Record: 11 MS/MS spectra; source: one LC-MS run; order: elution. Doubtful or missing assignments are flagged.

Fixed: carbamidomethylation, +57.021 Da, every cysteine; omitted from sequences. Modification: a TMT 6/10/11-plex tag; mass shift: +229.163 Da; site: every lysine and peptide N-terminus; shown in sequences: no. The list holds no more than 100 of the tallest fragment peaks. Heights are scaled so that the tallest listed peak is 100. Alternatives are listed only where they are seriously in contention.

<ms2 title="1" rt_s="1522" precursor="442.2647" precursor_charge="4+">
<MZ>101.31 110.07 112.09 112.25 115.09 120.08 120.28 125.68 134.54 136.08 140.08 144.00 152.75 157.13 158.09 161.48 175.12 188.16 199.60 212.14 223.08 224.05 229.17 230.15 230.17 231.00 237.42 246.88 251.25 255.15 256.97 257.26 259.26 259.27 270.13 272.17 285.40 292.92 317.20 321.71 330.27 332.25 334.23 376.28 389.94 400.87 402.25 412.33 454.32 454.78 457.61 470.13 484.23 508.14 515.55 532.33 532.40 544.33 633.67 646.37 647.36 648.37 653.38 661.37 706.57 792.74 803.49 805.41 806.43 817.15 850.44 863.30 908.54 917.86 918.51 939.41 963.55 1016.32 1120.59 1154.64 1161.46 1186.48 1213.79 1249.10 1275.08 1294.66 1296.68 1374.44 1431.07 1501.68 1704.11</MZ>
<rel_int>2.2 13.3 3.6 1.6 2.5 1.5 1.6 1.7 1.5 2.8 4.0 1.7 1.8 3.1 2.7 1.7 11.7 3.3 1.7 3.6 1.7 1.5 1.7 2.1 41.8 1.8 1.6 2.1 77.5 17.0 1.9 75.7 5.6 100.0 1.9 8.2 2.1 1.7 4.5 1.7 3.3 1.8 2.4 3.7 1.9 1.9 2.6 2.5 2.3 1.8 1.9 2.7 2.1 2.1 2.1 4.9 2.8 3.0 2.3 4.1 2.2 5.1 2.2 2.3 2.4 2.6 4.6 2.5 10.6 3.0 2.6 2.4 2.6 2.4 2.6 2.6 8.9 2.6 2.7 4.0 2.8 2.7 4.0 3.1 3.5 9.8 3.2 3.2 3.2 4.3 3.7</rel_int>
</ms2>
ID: SKSSDSSKPR (prob. 85%) or another sequence or form (prob. 15%)
Peak labels: 112.09 [imm R-NH3], 158.09 [y1-NH3+], 175.12 [y1+], 230.17 [whole tag], 255.15 [y2-NH3+], 272.17 [y2+], 317.20 [b1+], 402.25 [y5++], 803.49 [y5+], 918.51 [y6+], 963.55 [b5+], 1120.59 [b7-NH3+]

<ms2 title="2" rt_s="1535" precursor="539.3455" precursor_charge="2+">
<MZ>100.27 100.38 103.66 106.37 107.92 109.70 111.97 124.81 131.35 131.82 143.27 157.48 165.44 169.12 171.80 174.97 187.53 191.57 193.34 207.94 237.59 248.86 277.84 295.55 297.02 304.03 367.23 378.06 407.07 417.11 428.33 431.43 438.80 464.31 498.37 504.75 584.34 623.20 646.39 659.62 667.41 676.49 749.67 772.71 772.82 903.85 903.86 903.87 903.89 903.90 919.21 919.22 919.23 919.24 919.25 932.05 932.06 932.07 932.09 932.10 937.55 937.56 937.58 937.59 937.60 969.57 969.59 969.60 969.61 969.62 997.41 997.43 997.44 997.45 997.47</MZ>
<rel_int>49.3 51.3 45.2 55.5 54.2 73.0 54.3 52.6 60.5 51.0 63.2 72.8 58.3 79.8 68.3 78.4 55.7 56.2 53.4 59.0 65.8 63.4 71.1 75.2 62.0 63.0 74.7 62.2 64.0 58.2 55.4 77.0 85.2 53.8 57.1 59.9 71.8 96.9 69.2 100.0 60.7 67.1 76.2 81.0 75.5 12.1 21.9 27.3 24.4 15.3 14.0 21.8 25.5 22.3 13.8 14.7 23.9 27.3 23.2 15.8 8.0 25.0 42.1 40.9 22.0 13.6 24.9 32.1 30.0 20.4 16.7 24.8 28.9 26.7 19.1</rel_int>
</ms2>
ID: not identified

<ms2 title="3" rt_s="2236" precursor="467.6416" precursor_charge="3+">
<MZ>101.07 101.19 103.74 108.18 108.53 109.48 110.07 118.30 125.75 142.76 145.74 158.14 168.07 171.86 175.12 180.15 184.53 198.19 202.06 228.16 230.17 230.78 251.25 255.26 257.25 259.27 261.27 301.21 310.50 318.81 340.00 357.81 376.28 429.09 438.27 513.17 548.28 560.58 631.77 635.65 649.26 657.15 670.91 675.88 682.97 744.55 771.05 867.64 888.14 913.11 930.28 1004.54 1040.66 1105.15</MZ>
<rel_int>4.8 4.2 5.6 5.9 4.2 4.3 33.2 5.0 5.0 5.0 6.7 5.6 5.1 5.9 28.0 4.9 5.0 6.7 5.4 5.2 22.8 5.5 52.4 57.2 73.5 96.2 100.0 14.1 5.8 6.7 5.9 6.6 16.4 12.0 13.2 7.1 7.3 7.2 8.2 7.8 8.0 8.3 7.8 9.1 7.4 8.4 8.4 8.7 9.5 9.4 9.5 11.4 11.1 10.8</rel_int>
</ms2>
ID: unknown

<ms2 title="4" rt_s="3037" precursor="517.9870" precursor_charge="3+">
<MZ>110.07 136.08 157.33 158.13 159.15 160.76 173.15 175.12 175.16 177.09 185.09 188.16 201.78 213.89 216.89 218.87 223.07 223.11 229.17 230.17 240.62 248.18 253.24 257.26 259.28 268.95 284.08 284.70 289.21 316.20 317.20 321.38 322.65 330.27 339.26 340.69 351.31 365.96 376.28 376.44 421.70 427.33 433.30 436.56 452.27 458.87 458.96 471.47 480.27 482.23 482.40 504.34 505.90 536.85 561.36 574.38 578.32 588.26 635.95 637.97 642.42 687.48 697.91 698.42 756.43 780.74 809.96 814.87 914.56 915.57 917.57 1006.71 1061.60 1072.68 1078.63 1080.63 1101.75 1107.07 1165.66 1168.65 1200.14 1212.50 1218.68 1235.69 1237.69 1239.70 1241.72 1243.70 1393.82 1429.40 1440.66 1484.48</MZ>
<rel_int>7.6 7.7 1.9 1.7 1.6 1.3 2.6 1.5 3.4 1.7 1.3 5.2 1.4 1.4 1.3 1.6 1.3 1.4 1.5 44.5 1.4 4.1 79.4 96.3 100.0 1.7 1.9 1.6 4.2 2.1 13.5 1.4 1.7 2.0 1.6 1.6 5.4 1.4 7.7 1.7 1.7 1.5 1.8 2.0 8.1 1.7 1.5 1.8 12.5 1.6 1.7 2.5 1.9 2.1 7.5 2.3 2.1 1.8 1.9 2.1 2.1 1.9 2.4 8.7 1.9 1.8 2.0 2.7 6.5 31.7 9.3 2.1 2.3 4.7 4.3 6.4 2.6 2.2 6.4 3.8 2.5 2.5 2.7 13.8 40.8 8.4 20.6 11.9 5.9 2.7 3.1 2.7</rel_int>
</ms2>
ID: SYPGKGQK (prob. 70%) or another sequence or form (prob. 30%)
Peak labels: 136.08 [imm Y], 230.17 [whole tag], 289.21 [a1+], 317.20 [b1+], 376.28 [y1+], 452.27 [a2+], 480.27 [b2+], 504.34 [y2+], 536.85 [y6++], 561.36 [y3+], 1072.68 [y6+]

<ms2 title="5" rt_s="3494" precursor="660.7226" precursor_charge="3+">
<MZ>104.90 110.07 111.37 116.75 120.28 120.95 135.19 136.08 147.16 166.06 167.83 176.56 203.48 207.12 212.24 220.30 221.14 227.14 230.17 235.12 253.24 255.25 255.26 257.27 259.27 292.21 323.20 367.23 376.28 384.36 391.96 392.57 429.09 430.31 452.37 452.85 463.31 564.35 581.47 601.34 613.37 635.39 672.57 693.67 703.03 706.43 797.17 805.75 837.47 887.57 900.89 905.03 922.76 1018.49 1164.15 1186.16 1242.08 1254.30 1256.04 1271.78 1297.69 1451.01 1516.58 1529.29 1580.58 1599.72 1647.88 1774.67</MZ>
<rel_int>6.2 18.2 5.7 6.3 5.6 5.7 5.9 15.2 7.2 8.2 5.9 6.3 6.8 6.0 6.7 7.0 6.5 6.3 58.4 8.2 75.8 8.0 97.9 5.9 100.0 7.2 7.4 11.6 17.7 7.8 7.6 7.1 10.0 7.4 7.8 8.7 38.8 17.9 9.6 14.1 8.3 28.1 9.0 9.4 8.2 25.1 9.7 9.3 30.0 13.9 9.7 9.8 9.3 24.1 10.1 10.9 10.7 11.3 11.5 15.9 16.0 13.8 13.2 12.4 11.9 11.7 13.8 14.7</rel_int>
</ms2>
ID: KVSNQQMAATSK (prob. 98%)
Peak labels: 230.17 [whole tag], 376.28 [y1+], 463.31 [y2+], 564.35 [y3+], 635.39 [y4+], 706.43 [y5+], 837.47 [y6+], 887.57 [b4+]

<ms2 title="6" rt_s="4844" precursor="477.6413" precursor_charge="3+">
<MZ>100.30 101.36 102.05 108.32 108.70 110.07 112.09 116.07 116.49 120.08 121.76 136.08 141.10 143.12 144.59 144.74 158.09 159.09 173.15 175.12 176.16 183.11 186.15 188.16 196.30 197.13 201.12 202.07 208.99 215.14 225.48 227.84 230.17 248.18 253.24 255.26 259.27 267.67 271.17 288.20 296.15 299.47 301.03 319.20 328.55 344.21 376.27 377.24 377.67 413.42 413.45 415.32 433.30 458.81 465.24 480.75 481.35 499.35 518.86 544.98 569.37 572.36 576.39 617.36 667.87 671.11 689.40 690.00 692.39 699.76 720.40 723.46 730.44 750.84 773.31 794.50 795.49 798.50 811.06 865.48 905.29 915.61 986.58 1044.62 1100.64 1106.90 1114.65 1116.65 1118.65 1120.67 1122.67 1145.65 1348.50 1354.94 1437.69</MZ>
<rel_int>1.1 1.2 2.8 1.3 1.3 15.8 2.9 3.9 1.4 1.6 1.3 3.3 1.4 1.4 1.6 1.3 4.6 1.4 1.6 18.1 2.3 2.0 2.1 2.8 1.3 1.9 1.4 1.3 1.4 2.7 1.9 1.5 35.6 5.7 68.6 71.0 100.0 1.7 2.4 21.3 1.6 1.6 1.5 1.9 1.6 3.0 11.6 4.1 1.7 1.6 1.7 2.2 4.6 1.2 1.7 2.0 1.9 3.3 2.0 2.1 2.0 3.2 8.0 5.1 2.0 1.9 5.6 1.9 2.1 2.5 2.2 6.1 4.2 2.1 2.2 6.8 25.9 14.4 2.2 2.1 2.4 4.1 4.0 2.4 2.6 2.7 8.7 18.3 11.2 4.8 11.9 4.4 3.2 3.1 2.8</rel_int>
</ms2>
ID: NKLTVEIR (prob. 90%)
Peak labels: 102.05 [imm E], 112.09 [imm R-NH3], 158.09 [y1-NH3+], 175.12 [y1+], 230.17 [whole tag], 271.17 [y2-NH3+], 288.20 [y2+], 344.21 [b1+], 572.36 [b6++], 617.36 [y5+], 730.44 [y6+], 915.61 [b4+]

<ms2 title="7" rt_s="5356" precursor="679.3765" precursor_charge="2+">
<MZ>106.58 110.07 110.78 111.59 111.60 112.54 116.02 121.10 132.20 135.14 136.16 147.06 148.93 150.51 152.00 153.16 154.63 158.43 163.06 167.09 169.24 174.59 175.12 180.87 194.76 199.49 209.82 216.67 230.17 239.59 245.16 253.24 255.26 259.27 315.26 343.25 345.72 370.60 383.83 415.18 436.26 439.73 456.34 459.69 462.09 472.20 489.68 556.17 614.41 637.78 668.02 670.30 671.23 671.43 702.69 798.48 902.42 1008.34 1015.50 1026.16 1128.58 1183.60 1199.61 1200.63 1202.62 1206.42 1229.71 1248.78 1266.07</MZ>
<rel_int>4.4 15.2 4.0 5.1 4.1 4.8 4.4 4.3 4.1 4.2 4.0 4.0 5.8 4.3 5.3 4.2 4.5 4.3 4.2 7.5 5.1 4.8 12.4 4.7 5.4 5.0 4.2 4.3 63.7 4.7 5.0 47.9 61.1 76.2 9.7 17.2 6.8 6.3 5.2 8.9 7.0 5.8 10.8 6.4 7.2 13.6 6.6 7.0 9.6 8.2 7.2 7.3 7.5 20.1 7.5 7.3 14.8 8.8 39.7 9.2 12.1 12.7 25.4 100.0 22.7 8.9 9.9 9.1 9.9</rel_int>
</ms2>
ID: LLASGPTGPCR (prob. 80%) or another sequence or form (prob. 20%)
Peak labels: 175.12 [y1+], 230.17 [whole tag], 315.26 [a1+], 343.25 [b1+], 415.18 [y3-NH3+], 456.34 [b2+], 472.20 [y4-NH3+], 614.41 [b4+], 671.43 [b5+], 902.42 [y9+], 1015.50 [y10+]

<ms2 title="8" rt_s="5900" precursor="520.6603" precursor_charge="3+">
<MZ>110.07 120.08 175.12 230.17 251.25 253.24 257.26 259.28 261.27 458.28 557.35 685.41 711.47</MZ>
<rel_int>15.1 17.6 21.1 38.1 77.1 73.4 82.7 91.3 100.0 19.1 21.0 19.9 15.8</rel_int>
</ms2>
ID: EVVQFPVKR (prob. 85%) or another sequence or form (prob. 15%)
Peak labels: 120.08 [imm F], 175.12 [y1+], 230.17 [whole tag], 458.28 [b2+], 557.35 [b3+], 685.41 [b4+], 711.47 [y4-NH3+]

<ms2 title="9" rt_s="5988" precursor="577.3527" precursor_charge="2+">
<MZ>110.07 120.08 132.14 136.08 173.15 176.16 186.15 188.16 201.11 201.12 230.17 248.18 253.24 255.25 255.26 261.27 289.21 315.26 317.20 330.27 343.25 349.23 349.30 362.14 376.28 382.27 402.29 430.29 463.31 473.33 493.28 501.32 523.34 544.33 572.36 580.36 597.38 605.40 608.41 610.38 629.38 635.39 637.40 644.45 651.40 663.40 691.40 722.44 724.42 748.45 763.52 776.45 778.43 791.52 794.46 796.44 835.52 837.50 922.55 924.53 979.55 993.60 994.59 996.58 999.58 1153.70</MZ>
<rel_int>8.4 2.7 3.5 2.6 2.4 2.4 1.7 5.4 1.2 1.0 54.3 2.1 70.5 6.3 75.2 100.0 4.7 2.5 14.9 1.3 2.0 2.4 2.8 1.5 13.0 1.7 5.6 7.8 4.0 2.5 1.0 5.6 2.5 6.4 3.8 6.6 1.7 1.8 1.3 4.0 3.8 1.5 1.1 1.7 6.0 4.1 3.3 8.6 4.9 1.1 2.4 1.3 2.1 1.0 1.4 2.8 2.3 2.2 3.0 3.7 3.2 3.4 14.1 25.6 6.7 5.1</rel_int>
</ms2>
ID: unknown
Some peaks fit a peptide that may have been co-isolated: SIAAGFK, 2+, precursor 576.36. Ions: 376.28 [y1+], 430.29 [b2+], 501.32 [b3+], 523.34 [y2+], 572.36 [b4+], 580.36 [y3+], 629.38 [b5+], 651.40 [y4+], 722.44 [y5+], 776.45 [b6+], 835.52 [y6+]

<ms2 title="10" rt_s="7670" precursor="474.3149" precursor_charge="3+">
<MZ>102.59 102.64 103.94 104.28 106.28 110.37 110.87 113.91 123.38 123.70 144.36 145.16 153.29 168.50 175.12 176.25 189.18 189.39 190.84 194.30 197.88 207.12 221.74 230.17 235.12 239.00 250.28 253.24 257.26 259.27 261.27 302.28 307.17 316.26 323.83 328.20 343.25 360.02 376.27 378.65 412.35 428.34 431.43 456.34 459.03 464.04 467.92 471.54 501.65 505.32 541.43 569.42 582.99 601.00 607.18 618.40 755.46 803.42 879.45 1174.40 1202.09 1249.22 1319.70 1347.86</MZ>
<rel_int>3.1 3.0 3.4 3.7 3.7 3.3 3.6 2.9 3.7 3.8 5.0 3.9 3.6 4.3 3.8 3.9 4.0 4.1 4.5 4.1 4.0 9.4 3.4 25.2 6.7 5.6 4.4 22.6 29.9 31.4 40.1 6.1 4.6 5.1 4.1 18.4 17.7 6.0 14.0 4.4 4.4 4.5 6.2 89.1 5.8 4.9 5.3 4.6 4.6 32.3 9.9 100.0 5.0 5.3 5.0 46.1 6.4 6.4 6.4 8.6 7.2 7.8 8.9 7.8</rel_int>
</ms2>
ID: LLIPHLEK (prob. 98%)
Peak labels: 207.12 [PH-CO internal], 230.17 [whole tag], 235.12 [PH internal], 343.25 [b1+], 376.27 [y1+], 428.34 [a2+], 456.34 [b2+], 505.32 [y2+], 541.43 [a3+], 569.42 [b3+], 618.40 [y3+], 755.46 [y4+]

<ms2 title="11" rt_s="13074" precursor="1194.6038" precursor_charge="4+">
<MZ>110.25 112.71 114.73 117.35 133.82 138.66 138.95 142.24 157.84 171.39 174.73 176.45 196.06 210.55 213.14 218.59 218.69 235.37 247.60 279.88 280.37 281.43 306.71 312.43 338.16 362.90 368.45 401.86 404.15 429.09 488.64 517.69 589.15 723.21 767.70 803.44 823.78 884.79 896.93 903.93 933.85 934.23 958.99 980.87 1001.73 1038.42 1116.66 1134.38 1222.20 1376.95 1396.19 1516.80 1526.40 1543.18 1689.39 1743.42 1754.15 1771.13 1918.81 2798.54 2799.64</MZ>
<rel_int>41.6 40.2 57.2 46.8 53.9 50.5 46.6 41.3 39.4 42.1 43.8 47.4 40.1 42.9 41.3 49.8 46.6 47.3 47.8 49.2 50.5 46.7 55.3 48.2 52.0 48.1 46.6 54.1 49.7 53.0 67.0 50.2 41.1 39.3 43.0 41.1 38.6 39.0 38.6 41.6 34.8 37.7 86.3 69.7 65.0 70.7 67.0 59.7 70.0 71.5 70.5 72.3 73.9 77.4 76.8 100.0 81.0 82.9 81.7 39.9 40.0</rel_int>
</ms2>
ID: unidentified

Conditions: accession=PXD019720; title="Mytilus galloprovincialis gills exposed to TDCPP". Taxon: Mytilus galloprovincialis. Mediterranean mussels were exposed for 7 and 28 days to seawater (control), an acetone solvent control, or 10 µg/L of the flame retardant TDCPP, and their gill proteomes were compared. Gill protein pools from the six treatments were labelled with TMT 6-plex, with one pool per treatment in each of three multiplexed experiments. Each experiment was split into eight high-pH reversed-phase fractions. Conditions of this sample: run type: fraction series; material: gills; mixed conditions: control, solvent control (acetone) and TDCPP 10 µg/L at 7 and 28 days; extract: high pH reversed-phase peptide fraction; fraction: fraction 7. Enzymatic digestion was performed using trypsin. Spectra were acquired on LTQ Orbitrap Elite.